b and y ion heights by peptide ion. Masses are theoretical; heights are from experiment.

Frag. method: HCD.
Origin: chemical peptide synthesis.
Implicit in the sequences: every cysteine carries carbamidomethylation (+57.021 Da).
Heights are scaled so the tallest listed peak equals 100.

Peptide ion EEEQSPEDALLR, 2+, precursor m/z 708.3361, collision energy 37
(175.1190 30%) [y1]
(259.0925 20%) [b2]
(288.2030 12%) [y2]
(388.1351 4%) [b3]
(401.2871 9%) [y3]
(407.2269 17%) [y7 2+]
(450.7429 1%) [y8 2+]
(472.3242 56%) [y4]
(587.3511 26%) [y5]
(716.3937 12%) [y6]
(813.4465 100%) [y7]
(900.4785 52%) [y8]
(1028.5371 10%) [y9]
(1157.5797 8%) [y10]

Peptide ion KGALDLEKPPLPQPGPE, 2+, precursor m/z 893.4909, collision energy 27
(245.1132 22%) [y2]
(257.1608 2%) [b3]
(302.1347 9%) [y3]
(370.2449 6%) [b4]
(399.1874 100%) [y4]
(485.2718 11%) [b5]
(527.2460 2%) [y5]
(581.8452 2%) [b11 2+]
(598.3559 8%) [b6]
(624.2988 22%) [y6]
(630.3715 2%) [b12 2+]
(694.4008 17%) [b13 2+]
(727.3985 14%) [b7]
(742.9272 5%) [b14 2+]
(771.4379 10%) [b15 2+]
(819.9643 3%) [b16 2+]
(829.4434 1%) [y16 2+]
(834.4356 2%) [y8]
(855.4935 37%) [b8]
(931.4883 36%) [y9]
(952.5462 2%) [b9]
(1059.5834 8%) [y10]
(1162.6830 20%) [b11]
(1188.6259 4%) [y11]
(1259.7358 3%) [b12]
(1301.7100 5%) [y12]
(1387.7944 22%) [b13]
(1416.7369 4%) [y13]

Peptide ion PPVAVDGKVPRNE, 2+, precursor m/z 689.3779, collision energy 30
(148.0604 5%) [y1]
(195.1128 9%) [b2]
(294.1812 20%) [b3]
(365.2183 21%) [b4]
(400.2247 2%) [y7 2+]
(464.2867 16%) [b5]
(515.2573 34%) [y4]
(542.7909 14%) [y10 2+]
(558.8298 6%) [b11 2+]
(579.3137 26%) [b6]
(592.3251 11%) [y11 2+]
(614.3256 12%) [y5]
(615.8513 8%) [b12 2+]
(640.8515 100%) [y12 2+]
(742.4206 6%) [y6]
(764.4301 8%) [b8]
(799.4421 51%) [y7]
(863.4985 9%) [b9]
(914.4690 42%) [y8]
(1013.5374 20%) [y9]
(1084.5746 28%) [y10]
(1183.6429 13%) [y11]
(1280.6957 15%) [y12]

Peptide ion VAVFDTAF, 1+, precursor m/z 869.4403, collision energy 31
(166.0863 10%) [y1]
(171.1128 98%) [b2]
(237.1234 17%) [y2]
(270.1812 100%) [b3]
(338.1711 8%) [y3]
(417.2496 9%) [b4]
(453.1980 2%) [y4]
(532.2766 13%) [b5]
(600.2664 6%) [y5]
(633.3243 12%) [b6]
(704.3614 4%) [b7]

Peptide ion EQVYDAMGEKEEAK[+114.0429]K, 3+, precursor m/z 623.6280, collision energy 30
(147.1128 6%) [y1]
(258.1085 15%) [b2]
(357.1768 3%) [b3]
(389.2507 4%) [y2]
(423.7376 2%) [y6 2+]
(460.2878 5%) [y3]
(488.2589 1%) [y7 2+]
(516.7697 12%) [y8 2+]
(582.2899 14%) [y9 2+]
(589.3304 4%) [y4]
(617.8085 31%) [y10 2+]
(675.3219 54%) [y11 2+]
(718.3730 7%) [y5]
(756.8536 100%) [y12 2+]
(806.3878 50%) [y13 2+]
(846.4680 5%) [y6]
(870.4171 1%) [y14 2+]
(975.5106 2%) [y7]
(1032.5320 10%) [y8]
(1163.5725 3%) [y9]
(1234.6096 1%) [y10]

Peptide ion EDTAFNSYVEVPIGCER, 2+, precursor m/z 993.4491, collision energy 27
(175.1190 2%) [y1]
(245.0768 2%) [b2]
(304.1616 2%) [y2]
(346.1245 4%) [b3]
(417.1616 6%) [b4]
(464.1922 2%) [y3]
(521.2137 10%) [y4]
(564.2300 5%) [b5]
(634.2977 2%) [y5]
(678.2729 3%) [b6]
(731.3505 100%) [y6]
(765.3050 3%) [b7]
(830.4189 17%) [y7]
(928.3683 3%) [b8]
(959.4615 27%) [y8]
(1027.4368 3%) [b9]
(1058.5299 22%) [y9]
(1156.4794 3%) [b10]
(1221.5933 13%) [y10]
(1255.5477 3%) [b11]
(1308.6252 12%) [y11]
(1422.6682 14%) [y12]
(1569.7366 6%) [y13]